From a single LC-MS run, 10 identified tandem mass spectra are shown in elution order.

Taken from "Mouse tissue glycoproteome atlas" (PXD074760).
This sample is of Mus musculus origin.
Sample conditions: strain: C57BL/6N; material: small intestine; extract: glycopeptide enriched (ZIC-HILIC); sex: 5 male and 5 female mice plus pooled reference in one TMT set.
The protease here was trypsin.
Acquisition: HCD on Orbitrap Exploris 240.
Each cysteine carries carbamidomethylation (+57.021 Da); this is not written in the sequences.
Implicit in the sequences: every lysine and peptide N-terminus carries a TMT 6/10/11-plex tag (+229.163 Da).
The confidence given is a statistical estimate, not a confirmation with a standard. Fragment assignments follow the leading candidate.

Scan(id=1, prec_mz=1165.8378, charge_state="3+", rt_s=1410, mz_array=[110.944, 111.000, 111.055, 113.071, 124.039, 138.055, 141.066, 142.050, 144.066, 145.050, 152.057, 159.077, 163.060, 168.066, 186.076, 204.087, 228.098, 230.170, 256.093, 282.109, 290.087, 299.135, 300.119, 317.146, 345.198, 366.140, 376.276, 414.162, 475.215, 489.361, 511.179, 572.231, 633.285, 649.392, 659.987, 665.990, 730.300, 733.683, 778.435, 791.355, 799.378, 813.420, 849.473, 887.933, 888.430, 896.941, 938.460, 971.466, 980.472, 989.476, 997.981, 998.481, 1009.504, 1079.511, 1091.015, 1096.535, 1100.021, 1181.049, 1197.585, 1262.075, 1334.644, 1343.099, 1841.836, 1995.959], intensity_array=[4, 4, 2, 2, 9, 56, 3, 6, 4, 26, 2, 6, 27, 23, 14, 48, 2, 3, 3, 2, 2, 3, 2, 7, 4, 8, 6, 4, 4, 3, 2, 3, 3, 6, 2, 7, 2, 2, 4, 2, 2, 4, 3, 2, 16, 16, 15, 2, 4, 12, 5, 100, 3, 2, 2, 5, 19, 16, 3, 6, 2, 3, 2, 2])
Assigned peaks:
376.276,y1 +K
489.361,y2 +L
649.392,y3 +C
778.435,y4 +E
849.473,y5 +A
1009.504,y6 +C
1096.535,y7 +S
1197.585,y8 +T
1334.644,y9 +H
345.198,b1 +D
1079.511,y7-NH3
138.055,HexNAc fragment oxonium
144.066,HexNAc fragment oxonium
168.066,HexNAc-2H2O oxonium
186.076,HexNAc-H2O oxonium
204.087,HexNAc oxonium
366.140,HexHexNAc oxonium
665.990,Y1+++
733.683,Y2+++
896.941,Y0++
998.481,Y1++
1100.021,Y2++
1181.049,Y3++
1262.075,Y4++
1343.099,Y5++
1995.959,Y1
230.170,tag ion
Possible identities:
#1 DNHTSCAECLK, glycosylated (about 1703 Da of glycan, composition uncertain) (90%)
Precursor neutral mass: 3494.492 Da

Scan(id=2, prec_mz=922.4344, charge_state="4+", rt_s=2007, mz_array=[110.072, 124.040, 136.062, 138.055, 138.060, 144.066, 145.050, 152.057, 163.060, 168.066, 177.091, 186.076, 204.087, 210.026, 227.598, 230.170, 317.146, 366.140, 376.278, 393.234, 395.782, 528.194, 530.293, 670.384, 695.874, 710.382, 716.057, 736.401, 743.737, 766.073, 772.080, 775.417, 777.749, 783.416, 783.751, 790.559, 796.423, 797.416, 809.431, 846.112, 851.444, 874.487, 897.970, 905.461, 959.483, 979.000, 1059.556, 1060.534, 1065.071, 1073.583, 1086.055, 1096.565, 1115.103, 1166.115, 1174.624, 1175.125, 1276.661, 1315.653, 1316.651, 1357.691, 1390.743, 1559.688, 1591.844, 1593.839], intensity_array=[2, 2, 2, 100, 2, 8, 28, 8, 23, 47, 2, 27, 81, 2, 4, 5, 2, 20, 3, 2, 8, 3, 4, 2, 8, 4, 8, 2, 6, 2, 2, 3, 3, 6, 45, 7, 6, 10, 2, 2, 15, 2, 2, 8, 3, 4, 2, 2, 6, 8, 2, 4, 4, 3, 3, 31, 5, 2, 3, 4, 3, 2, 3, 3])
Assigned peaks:
376.278,y1 +K
790.559,y3 +GK
395.782,y3++
670.384,y8++
393.234,b1 +Y
530.293,b2 +H
138.055,HexNAc fragment oxonium
144.066,HexNAc fragment oxonium
168.066,HexNAc-2H2O oxonium
186.076,HexNAc-H2O oxonium
204.087,HexNAc oxonium
366.140,HexHexNAc oxonium
528.194,Hex2HexNAc oxonium
716.057,Y0+++
783.751,Y1+++
851.444,Y2+++
905.461,Y3+++
959.483,Y4+++
1073.583,Y0++
1175.125,Y1++
1276.661,Y2++
1357.691,Y3++
110.072,imm H
230.170,tag ion
Possible identities:
#1 YHYNGTFEDGKK plus an N-glycan near 1541 Da; its composition is open (90%)
Precursor neutral mass: 3685.708 Da

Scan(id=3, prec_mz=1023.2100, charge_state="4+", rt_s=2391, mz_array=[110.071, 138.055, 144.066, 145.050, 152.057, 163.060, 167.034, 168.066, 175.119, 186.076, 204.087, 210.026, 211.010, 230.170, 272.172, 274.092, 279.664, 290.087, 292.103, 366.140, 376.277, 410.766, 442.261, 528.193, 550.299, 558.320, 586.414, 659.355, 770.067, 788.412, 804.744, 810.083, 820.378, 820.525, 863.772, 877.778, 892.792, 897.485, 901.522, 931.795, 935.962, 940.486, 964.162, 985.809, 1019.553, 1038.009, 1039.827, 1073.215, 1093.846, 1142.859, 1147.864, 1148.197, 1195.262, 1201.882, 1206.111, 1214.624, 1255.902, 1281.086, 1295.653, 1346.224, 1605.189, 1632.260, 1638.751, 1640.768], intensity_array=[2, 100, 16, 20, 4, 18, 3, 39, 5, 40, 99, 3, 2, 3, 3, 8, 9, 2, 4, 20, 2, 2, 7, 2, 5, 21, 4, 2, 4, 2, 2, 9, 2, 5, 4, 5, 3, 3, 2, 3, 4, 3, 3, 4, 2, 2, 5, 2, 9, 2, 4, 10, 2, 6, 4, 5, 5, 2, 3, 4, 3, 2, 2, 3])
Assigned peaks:
175.119,y1 +R
442.261,y6++
550.299,y8++ +TD
1214.624,y9 +D
558.320,b3 +RGD
279.664,b3++
138.055,HexNAc fragment oxonium
144.066,HexNAc fragment oxonium
168.066,HexNAc-2H2O oxonium
186.076,HexNAc-H2O oxonium
204.087,HexNAc oxonium
366.140,HexHexNAc oxonium
528.193,Hex2HexNAc oxonium
810.083,Y1+++
877.778,Y2+++
931.795,Y3+++
985.809,Y4+++
1039.827,Y5+++
230.170,tag ion
Possible identities:
#1 RGDPELNDTDRIYYLR with an N-glycan of about 1865 Da, composition not settled (90%)
Precursor neutral mass: 4088.811 Da

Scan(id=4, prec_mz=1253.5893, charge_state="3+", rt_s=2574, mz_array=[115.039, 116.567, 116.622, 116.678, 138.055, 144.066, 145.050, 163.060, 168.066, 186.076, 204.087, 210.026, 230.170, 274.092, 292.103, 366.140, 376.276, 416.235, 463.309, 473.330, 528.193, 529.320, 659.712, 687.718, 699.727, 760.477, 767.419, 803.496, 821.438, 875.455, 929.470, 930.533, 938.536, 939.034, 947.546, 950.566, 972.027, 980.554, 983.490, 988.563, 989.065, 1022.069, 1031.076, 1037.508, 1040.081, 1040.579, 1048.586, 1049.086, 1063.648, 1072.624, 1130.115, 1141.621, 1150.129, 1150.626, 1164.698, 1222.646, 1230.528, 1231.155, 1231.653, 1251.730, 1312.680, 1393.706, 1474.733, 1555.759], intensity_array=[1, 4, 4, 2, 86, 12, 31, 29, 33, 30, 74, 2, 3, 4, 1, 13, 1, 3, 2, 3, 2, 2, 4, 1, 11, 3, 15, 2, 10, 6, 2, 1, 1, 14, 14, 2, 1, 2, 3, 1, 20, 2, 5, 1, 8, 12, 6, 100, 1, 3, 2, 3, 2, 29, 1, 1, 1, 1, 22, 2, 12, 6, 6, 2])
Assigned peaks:
376.276,y1 +K
473.330,y2 +P
803.496,y5 +SSR
950.566,y6 +F
1063.648,y7 +L
1164.698,y8 +T
1251.730,y9 +S
416.235,b2 +GE
529.320,b3 +L
138.055,HexNAc fragment oxonium
144.066,HexNAc fragment oxonium
168.066,HexNAc-2H2O oxonium
186.076,HexNAc-H2O oxonium
204.087,HexNAc oxonium
366.140,HexHexNAc oxonium
528.193,Hex2HexNAc oxonium
699.727,Y1+++
767.419,Y2+++
821.438,Y3+++
875.455,Y4+++
929.470,Y5+++
947.546,Y0++
1049.086,Y1++
1150.626,Y2++
1231.653,Y3++
1312.680,Y4++
1393.706,Y5++
230.170,tag ion
Possible identities:
#1 GELNSTLFSSRPK plus an N-glycan near 1865 Da; its composition is open (90%)
Precursor neutral mass: 3757.746 Da

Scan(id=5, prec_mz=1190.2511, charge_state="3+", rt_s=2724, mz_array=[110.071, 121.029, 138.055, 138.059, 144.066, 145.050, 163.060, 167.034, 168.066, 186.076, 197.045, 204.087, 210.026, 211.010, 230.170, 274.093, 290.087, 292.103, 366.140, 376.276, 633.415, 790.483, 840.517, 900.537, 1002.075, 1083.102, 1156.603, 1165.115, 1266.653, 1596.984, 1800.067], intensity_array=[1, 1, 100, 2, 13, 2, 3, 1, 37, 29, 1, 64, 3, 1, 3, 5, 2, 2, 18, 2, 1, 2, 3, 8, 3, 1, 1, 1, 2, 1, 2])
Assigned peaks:
376.276,y1 +K
633.415,y4 +SGL
138.055,HexNAc fragment oxonium
144.066,HexNAc fragment oxonium
168.066,HexNAc-2H2O oxonium
186.076,HexNAc-H2O oxonium
204.087,HexNAc oxonium
366.140,HexHexNAc oxonium
900.537,Y1++
1002.075,Y2++
1083.102,Y3++
1596.984,Y0
1800.067,Y1
110.071,imm H
230.170,tag ion
Possible identities:
#1 GVTHLNISGLK plus an N-glycan near 1972 Da; its composition is open (90%)
Precursor neutral mass: 3567.731 Da

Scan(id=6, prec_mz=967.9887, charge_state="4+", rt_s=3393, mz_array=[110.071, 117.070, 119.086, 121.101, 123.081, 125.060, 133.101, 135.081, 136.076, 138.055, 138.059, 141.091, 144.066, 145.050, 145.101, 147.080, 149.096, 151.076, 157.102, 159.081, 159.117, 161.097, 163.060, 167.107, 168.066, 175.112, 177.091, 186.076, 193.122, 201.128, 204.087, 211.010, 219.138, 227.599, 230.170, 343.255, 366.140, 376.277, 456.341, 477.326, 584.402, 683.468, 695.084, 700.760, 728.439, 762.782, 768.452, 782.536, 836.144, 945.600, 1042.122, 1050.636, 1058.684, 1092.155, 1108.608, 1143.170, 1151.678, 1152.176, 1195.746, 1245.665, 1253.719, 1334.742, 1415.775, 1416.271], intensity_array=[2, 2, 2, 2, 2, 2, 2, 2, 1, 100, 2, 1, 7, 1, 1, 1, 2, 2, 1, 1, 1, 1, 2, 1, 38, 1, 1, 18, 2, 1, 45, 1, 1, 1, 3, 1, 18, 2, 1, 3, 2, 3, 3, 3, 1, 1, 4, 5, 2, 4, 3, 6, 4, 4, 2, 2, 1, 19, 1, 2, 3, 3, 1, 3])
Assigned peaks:
376.277,y1 +K
477.326,y2 +T
343.255,b1 +L
456.341,b2 +L
584.402,b3 +Q
683.468,b4 +V
782.536,b5 +V
945.600,b6 +Y
1058.684,b7 +L
1195.746,b8 +H
138.055,HexNAc fragment oxonium
144.066,HexNAc fragment oxonium
168.066,HexNAc-2H2O oxonium
186.076,HexNAc-H2O oxonium
204.087,HexNAc oxonium
366.140,HexHexNAc oxonium
700.760,Y0+++
768.452,Y1+++
836.144,Y2+++
1050.636,Y0++
1152.176,Y1++
1253.719,Y2++
1334.742,Y3++
1415.775,Y4++
110.071,imm H
136.076,imm Y
230.170,tag ion
1416.271,Y4++ isotope
Possible identities:
#1 LLQVVYLHSNNITK plus an N-glycan near 1769 Da; its composition is open (90%)
Precursor neutral mass: 3867.926 Da

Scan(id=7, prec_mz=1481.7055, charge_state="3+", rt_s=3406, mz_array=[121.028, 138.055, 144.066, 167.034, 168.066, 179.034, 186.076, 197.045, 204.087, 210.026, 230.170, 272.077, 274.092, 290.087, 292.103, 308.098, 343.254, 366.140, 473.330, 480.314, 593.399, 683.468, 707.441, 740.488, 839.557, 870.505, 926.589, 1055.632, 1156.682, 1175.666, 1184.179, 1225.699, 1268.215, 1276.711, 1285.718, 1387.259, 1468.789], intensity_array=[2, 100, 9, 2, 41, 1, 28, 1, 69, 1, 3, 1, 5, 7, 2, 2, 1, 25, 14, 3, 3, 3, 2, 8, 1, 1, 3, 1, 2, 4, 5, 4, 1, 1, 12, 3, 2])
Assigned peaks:
473.330,y2 +PK
683.468,y4 +PL
740.488,y5 +G
839.557,y6 +V
926.589,y7 +S
1055.632,y8 +E
1156.682,y9 +T
343.254,b1 +L
480.314,b2 +H
593.399,b3 +I
707.441,b4 +N
870.505,b5 +Y
138.055,HexNAc fragment oxonium
144.066,HexNAc fragment oxonium
168.066,HexNAc-2H2O oxonium
186.076,HexNAc-H2O oxonium
204.087,HexNAc oxonium
274.092,NeuAc-H2O oxonium
292.103,NeuAc oxonium
366.140,HexHexNAc oxonium
1184.179,Y0++
1285.718,Y1++
1387.259,Y2++
230.170,tag ion
Possible identities:
#1 LHINYNNLTESVGPLPK plus an N-glycan near 2076 Da; its composition is open (90%)
Precursor neutral mass: 4442.095 Da

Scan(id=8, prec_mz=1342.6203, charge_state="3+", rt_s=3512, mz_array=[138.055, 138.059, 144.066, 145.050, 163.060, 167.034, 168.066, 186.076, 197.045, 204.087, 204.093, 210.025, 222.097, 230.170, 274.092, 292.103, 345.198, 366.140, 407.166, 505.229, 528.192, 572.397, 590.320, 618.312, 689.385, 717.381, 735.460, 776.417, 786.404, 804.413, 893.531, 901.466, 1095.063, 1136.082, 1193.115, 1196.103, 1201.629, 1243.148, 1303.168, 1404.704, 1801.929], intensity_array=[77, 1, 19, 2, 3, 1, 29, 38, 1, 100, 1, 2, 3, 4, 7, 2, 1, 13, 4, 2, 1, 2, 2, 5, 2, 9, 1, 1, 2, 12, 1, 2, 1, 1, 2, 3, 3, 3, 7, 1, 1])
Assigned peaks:
572.397,y3 +KPV
735.460,y4 +Y
893.531,y6 +GT
345.198,b1 +D
505.229,b2 +C
618.312,b3 +L
717.381,b4 +V
804.413,b5 +S
901.466,b6 +P
786.404,b5-H2O
590.320,a3
689.385,a4
776.417,a5
138.055,HexNAc fragment oxonium
144.066,HexNAc fragment oxonium
168.066,HexNAc-2H2O oxonium
186.076,HexNAc-H2O oxonium
204.087,HexNAc oxonium
366.140,HexHexNAc oxonium
528.192,Hex2HexNAc oxonium
1201.629,Y0++
1303.168,Y1++
1404.704,Y2++
230.170,tag ion
Possible identities:
#1 DCLVSPPFSYNGTYKPV, glycosylated (about 1623 Da of glycan, composition uncertain), taking the precursor as the M+1 isotope peak (90%)
Precursor neutral mass: 4024.839 Da

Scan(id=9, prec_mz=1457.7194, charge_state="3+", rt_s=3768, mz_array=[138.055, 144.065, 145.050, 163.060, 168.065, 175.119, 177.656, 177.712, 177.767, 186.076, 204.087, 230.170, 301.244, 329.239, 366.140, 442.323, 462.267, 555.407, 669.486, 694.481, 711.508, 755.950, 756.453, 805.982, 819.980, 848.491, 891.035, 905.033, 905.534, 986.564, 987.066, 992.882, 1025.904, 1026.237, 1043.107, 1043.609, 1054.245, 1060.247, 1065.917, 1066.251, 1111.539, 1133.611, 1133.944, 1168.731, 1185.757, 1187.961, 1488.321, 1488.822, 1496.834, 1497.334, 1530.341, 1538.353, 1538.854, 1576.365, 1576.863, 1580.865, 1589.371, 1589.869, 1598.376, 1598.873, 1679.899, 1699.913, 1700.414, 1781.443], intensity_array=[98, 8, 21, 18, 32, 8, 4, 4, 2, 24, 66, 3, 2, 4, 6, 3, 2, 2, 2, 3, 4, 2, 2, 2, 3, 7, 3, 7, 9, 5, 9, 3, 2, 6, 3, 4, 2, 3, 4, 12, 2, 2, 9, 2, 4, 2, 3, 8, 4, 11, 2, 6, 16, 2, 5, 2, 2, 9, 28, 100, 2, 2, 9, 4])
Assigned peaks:
175.119,y1 +R
462.267,y4 +STV
329.239,b1 +V
442.323,b2 +I
555.407,b3 +L
711.508,b4 +R
1185.757,b8
755.950,b11++ +PNN
819.980,b12++ +Q
848.491,b13++ +G
905.033,b14++ +L
986.564,b15++ +Y
1043.107,b16++ +I
694.481,b4-NH3
1168.731,b8-NH3
301.244,a1
138.055,HexNAc fragment oxonium
144.065,HexNAc fragment oxonium
168.065,HexNAc-2H2O oxonium
186.076,HexNAc-H2O oxonium
204.087,HexNAc oxonium
366.140,HexHexNAc oxonium
1065.917,Y1+++
1133.611,Y2+++
1496.834,Y0++
1598.376,Y1++
1699.913,Y2++
230.170,tag ion
756.453,b11++ isotope
905.534,b14++ isotope
987.066,b15++ isotope
1043.609,b16++ isotope
1066.251,Y1+++ isotope
1497.334,Y0++ isotope
1598.873,Y1++ isotope
Possible identities:
#1 VILRPYLTPNNQGLYIFQGN(HexNAc2Hex6)STVR (90%)
Molecular formula: C186[13C]4H305N38[15N]O77
Bonds covered: 13 of 23
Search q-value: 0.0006
Precursor neutral mass: 4370.136 Da
Order not fixed by the main ion series: P5-T8, P9-N11, F17-N20, S21-V23

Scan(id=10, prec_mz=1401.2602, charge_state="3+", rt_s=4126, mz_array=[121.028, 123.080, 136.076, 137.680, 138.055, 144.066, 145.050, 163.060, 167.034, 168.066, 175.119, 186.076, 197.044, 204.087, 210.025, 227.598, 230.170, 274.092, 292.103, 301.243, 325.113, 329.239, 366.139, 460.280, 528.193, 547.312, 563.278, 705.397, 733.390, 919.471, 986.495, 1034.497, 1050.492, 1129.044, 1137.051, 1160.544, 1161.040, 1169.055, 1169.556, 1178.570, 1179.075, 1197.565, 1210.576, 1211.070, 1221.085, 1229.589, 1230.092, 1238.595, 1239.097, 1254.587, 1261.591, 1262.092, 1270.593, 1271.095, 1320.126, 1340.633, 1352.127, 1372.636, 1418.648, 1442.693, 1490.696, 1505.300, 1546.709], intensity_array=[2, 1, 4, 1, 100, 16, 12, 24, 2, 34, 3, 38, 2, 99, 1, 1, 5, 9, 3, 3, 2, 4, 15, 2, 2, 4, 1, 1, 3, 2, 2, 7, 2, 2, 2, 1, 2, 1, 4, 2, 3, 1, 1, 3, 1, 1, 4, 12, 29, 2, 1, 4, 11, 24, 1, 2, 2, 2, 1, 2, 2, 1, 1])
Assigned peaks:
175.119,y1 +R
1418.648,y12
329.239,b1 +V
460.280,b2 +M
547.312,b3 +S
733.390,b4 +W
919.471,b5 +W
1034.497,b6 +D
1197.565,b7 +Y
1254.587,b8 +G
301.243,a1
705.397,a4
138.055,HexNAc fragment oxonium
144.066,HexNAc fragment oxonium
168.066,HexNAc-2H2O oxonium
186.076,HexNAc-H2O oxonium
204.087,HexNAc oxonium
366.139,HexHexNAc oxonium
528.193,Hex2HexNAc oxonium
1169.055,Y0++
1270.593,Y1++
136.076,imm Y
230.170,tag ion
1271.095,Y1++ isotope
Possible identities:
#1 VMSWWDYGYQITAM(ox)ANR, glycosylated (about 1865 Da of glycan, composition uncertain) (90%)
Precursor neutral mass: 4200.759 Da